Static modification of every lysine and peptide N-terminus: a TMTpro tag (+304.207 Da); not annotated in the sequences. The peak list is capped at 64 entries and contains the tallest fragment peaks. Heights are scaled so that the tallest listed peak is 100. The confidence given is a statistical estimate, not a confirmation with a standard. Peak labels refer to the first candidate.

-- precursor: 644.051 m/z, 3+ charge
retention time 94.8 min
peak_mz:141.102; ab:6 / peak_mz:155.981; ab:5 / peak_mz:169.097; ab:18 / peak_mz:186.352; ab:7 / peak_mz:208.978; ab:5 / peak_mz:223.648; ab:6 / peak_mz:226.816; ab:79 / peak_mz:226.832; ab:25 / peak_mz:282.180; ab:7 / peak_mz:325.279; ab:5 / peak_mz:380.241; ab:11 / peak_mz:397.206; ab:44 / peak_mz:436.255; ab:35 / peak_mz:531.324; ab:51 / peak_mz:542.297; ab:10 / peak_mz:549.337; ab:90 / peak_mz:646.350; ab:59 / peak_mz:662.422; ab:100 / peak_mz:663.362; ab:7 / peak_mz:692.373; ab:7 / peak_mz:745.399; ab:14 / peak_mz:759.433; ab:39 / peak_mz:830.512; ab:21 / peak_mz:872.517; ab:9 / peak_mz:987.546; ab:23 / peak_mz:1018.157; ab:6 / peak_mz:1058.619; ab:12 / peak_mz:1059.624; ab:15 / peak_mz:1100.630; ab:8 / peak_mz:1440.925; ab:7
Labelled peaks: 531.324 = y5+, 646.350 = y6+, 759.433 = y7+, 872.517 = y8+, 987.546 = y9+, 1100.630 = y10+, 436.255 = b1+, 549.337 = b2+, 662.422 = b3+, 830.512 = b5+, 1058.619 = b7+, 141.102 = PA-CO internal, 169.097 = PA internal, 282.180 = IPA internal, 397.206 = PALD internal, 1059.624 = b7+ iso1
Matches: {"MIIPALDLIDGTVVR": "99%"}
Mods: only the fixed ones; Molecular formula: C81[13C]7H153N19[15N]2O24S; Share of listed intensity explained: 73%; Bond coverage: 9 of 14; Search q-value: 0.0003; Neutral mass: 1929.131 Da

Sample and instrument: Proteolysis was carried out with trypsin. The peptides were measured on Orbitrap Fusion Lumos.